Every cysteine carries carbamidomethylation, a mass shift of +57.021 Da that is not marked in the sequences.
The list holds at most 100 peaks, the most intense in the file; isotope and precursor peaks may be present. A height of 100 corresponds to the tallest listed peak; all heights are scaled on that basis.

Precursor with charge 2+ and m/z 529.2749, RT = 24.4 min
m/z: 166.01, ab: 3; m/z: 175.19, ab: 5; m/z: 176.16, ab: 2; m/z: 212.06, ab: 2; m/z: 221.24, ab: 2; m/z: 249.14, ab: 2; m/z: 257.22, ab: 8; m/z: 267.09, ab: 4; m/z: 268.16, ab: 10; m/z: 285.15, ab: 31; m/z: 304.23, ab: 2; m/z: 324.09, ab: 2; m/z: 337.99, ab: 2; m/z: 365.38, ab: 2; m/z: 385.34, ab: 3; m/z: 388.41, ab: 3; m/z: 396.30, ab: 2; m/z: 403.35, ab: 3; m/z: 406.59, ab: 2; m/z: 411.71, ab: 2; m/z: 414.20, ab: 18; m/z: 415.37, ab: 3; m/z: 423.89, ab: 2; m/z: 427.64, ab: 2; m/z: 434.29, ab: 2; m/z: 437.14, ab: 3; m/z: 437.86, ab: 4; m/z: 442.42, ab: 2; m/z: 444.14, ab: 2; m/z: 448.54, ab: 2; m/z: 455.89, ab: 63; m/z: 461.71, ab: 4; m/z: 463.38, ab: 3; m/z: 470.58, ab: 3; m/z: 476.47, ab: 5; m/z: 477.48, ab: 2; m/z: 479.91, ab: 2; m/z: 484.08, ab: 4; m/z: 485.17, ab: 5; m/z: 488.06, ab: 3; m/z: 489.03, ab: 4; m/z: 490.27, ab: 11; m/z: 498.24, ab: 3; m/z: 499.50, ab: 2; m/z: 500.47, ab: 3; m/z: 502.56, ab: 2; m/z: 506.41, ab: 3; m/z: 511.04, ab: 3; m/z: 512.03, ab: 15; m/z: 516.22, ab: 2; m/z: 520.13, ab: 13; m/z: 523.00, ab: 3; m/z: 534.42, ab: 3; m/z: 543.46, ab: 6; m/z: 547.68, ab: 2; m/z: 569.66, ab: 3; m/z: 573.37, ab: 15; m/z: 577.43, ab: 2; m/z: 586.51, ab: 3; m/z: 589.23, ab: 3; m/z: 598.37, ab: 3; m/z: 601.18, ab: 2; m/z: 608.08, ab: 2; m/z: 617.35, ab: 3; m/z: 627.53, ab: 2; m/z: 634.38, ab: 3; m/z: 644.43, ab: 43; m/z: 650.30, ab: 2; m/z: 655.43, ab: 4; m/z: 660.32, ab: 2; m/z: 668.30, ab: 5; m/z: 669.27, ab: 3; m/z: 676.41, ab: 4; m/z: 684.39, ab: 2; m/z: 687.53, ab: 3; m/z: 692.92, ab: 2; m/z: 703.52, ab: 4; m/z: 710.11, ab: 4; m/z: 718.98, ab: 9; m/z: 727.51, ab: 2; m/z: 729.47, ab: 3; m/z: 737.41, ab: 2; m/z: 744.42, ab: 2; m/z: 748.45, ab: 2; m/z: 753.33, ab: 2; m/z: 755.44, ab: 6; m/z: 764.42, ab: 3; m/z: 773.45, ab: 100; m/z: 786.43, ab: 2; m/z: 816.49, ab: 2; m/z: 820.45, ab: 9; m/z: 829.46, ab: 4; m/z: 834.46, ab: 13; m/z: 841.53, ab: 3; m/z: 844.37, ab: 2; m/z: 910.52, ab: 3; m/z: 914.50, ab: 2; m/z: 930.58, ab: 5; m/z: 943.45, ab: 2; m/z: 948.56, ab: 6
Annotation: y1 = 175.19 | a2 = 257.22 | b2-H2O = 267.09 | b2-NH3 = 268.16 | b2 = 285.15 | y2 = 304.23 | y3 = 403.35 | b3 = 414.20 | b3 13C = 415.37 | y8^2 = 455.89 | b4 = 485.17 | precursor-H2O^2 = 520.13 | y5 = 573.37 | y6 = 644.43 | b6 = 655.43 | y7-H2O = 755.44 | y7 = 773.45 | y8 = 910.52
Best match: FHEAGLVER
Confidence in the match: 0.99
Other possibilities: n/a
Mods: none | Formula: C47H72N14O14 | Precursor mass error: +0.0 ppm | Backbone bonds with an ion: 7 of 8 | Neutral mass: 1056.535 Da | Order not fixed by the main ion series: G5-L6

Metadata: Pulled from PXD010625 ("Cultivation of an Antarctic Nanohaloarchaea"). Recorded for this sample: run type: fraction series; organism: Candidatus Nanohaloarchaeum antarcticus with Halorubrum lacusprofundi (enrichment co-culture); material: cells (whole cell protein extract); extract: SDS-PAGE gel slice, in-gel trypsin digest; fraction: gel slice 175-315 kDa. Protease used: trypsin. The instrument used was Orbitrap Fusion Lumos. The fragment scans are low resolution (about ±0.5 m/z).